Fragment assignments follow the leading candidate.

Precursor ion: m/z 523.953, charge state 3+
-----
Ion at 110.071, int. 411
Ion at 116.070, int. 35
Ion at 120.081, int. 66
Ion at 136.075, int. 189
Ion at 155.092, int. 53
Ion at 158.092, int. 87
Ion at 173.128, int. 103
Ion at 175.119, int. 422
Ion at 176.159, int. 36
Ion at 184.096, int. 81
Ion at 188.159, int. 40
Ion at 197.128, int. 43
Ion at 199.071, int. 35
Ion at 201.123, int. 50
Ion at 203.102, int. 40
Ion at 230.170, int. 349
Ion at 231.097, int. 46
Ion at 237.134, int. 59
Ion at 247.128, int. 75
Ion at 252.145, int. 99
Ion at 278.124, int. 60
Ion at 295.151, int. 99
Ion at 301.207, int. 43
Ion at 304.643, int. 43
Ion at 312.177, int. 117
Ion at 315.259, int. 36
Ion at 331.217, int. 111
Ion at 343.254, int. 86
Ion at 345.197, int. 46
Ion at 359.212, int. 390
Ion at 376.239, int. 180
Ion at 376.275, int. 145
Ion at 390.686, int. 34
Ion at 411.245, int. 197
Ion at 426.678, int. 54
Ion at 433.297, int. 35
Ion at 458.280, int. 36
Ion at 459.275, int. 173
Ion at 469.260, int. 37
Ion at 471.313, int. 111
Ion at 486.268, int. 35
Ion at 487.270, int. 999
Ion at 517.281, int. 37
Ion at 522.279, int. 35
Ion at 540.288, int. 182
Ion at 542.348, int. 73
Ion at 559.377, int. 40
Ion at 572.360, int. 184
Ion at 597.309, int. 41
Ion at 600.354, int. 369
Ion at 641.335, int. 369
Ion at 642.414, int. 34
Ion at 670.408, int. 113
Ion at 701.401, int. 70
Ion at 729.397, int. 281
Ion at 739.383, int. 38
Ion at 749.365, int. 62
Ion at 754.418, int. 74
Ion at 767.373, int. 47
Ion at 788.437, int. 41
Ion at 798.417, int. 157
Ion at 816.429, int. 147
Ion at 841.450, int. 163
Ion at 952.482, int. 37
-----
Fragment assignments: 110.071 H immonium; 158.092 y(1)-NH3; 173.128 int(SL-CO); 175.119 y(1); 201.123 int(SL); 203.102 int(TE-CO); 230.170 intact tag; 231.097 int(TE); 237.134 int(VH); 295.151 y(2)-NH3; 312.177 y(2); 331.217 a(1); 359.212 b(1); 411.245 y(3); 459.275 a(2); 469.260 b(2)-H2O; 487.270 b(2); 522.279 y(4)-H2O; 540.288 y(4); 572.360 a(3); 600.354 b(3); 641.335 y(5); 701.401 a(4); 729.397 b(4); 754.418 y(6); 788.437 a(5); 798.417 b(5)-H2O; 816.429 b(5); 841.450 y(7); 952.482 y(8)-H2O
Assignment: (+229.16)-EQIESLTEVHR - very high
Chemical formula: C64[13C]4H113N18[15N]O23; Bonds covered: 10 of 10; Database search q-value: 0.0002; Species: Homo sapiens; Stretches of unproven order: none

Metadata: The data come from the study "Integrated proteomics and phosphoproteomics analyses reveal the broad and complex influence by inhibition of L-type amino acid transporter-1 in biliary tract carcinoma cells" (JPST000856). This sample is of Homo sapiens origin. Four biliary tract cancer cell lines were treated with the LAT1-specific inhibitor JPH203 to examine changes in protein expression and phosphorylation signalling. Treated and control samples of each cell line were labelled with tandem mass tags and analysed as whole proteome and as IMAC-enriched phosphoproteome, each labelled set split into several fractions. Sample conditions: strain: KKU-213; material: biliary tract cancer cells; extract: whole proteome. The protease used was trypsin. What were the spectra measured on? Q Exactive.